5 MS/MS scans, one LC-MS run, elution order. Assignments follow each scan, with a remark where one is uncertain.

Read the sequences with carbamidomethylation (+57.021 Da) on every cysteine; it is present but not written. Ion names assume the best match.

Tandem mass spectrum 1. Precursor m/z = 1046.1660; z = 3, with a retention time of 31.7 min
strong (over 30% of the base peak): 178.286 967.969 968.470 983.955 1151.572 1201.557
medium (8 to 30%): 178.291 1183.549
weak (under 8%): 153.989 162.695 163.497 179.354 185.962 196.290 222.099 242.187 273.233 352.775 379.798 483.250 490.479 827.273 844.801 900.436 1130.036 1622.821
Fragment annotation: y11+ (1201.557), b17++ (968.470), b20++ (1130.036), y11-H2O+ (1183.549)
Suggested sequence: HRITHGQTGDTTRHSYSGHEQTTQTGSR 30%
Observed mass: 3135.476 Da

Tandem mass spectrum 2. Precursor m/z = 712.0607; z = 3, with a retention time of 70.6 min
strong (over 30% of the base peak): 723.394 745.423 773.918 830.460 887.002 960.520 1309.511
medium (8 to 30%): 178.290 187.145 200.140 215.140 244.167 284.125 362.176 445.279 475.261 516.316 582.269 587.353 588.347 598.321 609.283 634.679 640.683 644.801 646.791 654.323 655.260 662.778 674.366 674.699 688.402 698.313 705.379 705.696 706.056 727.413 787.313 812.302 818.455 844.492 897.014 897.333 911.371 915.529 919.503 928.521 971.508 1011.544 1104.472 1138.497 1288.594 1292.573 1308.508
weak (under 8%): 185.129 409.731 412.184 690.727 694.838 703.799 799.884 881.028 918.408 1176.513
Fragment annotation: y2+ (244.167), y13++ (723.394), y14++ (773.918), y15++ (830.460), y16++ (887.002), y17++ (960.520), y17+++ (640.683), y18+++ (674.366), b2+ (215.140), b3+ (362.176), b4+ (475.261), b5+ (588.347), y8-NH3+ (928.521), a2+ (187.145), parent-CH4SO+++ (690.727), parent-H2O+++ (706.056), y18+++ M+1 (674.699)
Suggested sequence: LTM[Oxidation]LLTGTDNIRDVIAFPK 90%
Formula: C95H160N24O29S; Observed mass: 2133.160 Da

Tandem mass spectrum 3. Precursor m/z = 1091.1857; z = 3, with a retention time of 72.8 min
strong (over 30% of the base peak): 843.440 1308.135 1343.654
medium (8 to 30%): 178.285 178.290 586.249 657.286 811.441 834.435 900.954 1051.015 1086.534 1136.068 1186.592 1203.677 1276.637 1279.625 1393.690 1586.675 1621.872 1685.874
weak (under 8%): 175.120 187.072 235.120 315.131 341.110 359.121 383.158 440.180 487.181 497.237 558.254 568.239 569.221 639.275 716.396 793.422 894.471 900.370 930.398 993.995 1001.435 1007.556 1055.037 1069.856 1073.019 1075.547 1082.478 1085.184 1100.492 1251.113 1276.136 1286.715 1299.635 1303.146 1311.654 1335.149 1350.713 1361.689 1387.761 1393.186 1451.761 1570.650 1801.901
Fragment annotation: y1+ (175.120), y7+ (793.422), y8+ (894.471), y9+ (1007.556), y11+ (1203.677), y12+ (1350.713), y13+ (1451.761), y15+ (1685.874), y15++ (843.440), y16++ (900.954), y17++ (993.995), y18++ (1051.015), y19++ (1086.534), y20++ (1136.068), y21++ (1186.592), y22++ (1251.113), y23++ (1279.625), y24++ (1308.135), y25++ (1343.654), y26++ (1393.186), b4+ (359.121), b5+ (487.181), b6+ (586.249), b7+ (657.286), b10+ (900.370), b12+ (1100.492), b16+ (1586.675), y12-CH4SO+ (1286.715), y13-CH4SO+ (1387.761), y15-CH4SO+ (1621.872), y15-CH4SO++ (811.441), y15-H2O++ (834.435), y24-CH4SO++ (1276.136), y25-CH4SO++ (1311.654), y25-NH3++ (1335.149), b4-H2O+ (341.110), b6-H2O+ (568.239), b6-NH3+ (569.221), b7-H2O+ (639.275), b12-H2O+ (1082.478), a6+ (558.254), parent-CH4SO+++ (1069.856), parent-H2O+++ (1085.184), int. GE (187.072), int. PH (235.120), int. GEQ (315.131), y24-CH4SO++ M+1 (1276.637), y26++ M+1 (1393.690)
Suggested sequence: GDGEQVAGGETVANWDPHTM[Oxidation]PVITEVSGFVR 99%
Formula: C141H215N39O49S; Observed mass: 3270.535 Da

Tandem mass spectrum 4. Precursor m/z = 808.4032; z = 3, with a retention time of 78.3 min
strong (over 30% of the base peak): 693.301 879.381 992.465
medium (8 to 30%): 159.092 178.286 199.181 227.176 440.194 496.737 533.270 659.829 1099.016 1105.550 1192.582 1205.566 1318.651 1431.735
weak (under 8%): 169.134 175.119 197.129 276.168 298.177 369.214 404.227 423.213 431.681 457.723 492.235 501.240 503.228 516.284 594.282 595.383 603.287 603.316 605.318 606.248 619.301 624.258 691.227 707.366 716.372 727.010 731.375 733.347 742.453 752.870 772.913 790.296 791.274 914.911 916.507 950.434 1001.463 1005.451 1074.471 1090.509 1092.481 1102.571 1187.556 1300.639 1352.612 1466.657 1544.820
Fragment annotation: y1+ (175.119), y2+ (276.168), y3+ (404.227), y4+ (533.270), y5+ (693.301), y6+ (879.381), y6++ (440.194), y7+ (992.465), y7++ (496.737), y8+ (1105.550), y9+ (1192.582), y10+ (1352.612), y11+ (1466.657), y14++ (914.911), y15++ (950.434), y18++ (1099.016), b2+ (227.176), b6+ (595.383), b7+ (742.453), b12+ (1318.651), b13+ (1431.735), b14+ (1544.820), y6-NH3++ (431.681), y18-NH3++ (1090.509), b12-H2O+ (1300.639), a2+ (199.181), int. PV-CO (169.134), int. PV (197.129), int. PVT (298.177), int. PVTA (369.214), int. PVTAF (516.284), int. PVTAFS (603.316), W immonium (159.092)
Suggested sequence: IIPVTAFSQNCSLIWCEQTR 99%
Formula: C106H167N29O32S2; Observed mass: 2422.188 Da

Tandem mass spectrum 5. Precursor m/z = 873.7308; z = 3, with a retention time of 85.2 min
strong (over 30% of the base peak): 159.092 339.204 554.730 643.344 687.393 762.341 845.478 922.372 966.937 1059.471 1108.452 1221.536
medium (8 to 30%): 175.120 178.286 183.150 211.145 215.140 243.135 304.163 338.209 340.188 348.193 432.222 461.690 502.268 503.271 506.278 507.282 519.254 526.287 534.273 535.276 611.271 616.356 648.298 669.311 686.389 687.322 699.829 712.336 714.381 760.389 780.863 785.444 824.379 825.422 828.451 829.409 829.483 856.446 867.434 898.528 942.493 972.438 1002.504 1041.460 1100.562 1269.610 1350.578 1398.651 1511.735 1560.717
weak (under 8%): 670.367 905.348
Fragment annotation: y1+ (175.120), y2+ (304.163), y3+ (432.222), y4+ (519.254), y5+ (648.298), y6+ (762.341), y7+ (922.372), y7++ (461.690), y8+ (1108.452), y8++ (554.730), y9+ (1221.536), y9++ (611.271), y10+ (1350.578), y12+ (1560.717), y12++ (780.863), y13++ (824.379), y16++ (966.937), b2+ (243.135), b6+ (687.322), b9+ (972.438), b10+ (1059.471), b12+ (1269.610), b13+ (1398.651), b14+ (1511.735), y7-NH3+ (905.348), b3-H2O+ (338.209), b6-H2O+ (669.311), b10-H2O+ (1041.460), a2+ (215.140), int. PL-CO (183.150), int. PL (211.145), int. PLE (340.188), W immonium (159.092)
Suggested sequence: EILSDEPGMSPLEIWCNESQER 99%
Formula: C110H171N29O41S2; Observed mass: 2618.171 Da

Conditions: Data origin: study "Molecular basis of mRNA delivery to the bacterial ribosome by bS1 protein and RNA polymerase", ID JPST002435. Species: Escherichia coli. Experimental condition: fraction: peptide SEC fraction 8. Proteins were subjected to digestion with trypsin. Instrument: Orbitrap Fusion Lumos; fragmentation: HCD.